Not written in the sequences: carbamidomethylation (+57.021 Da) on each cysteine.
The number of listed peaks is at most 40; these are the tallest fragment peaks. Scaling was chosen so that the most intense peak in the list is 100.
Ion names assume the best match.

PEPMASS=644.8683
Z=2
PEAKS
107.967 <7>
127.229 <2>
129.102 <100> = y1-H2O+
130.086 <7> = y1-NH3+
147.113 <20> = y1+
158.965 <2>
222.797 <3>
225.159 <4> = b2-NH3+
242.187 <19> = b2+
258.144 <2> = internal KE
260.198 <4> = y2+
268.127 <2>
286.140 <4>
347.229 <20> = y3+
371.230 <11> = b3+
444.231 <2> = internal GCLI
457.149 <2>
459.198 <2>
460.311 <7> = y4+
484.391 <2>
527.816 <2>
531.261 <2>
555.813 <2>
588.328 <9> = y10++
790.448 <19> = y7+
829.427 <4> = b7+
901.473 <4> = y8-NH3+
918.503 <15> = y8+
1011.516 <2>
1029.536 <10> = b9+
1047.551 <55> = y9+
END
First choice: LKEQGCLISIK
Confidence in the match: firm
Modified residues: only the fixed ones; Elemental formula: C56H101N15O17S; Mass error: -0.0 ppm; Intensity explained: 90%; Bonds covered: 8 of 10; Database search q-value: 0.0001

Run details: The sample under study is from Verticillium dahliae JR2. Mycelium grown 72 h in potato dextrose medium; lysate GFP-Trap pull-down, glycine elution, chloroform-methanol precipitation, RapiGest, trypsin digestion, StageTip cleanup; nanoLC on PepMap C18 50 cm column, Q Exactive HF, HCD, label-free quantification. The sample: strain: JR2; material: mycelium; medium: potato dextrose medium; time: 72 h growth; extract: GFP-Trap affinity pull-down. The digest was prepared with trypsin. Analysis was carried out on Q Exactive HF. Multiply charged fragments may be listed at their singly charged m/z, since the data were charge-deconvoluted.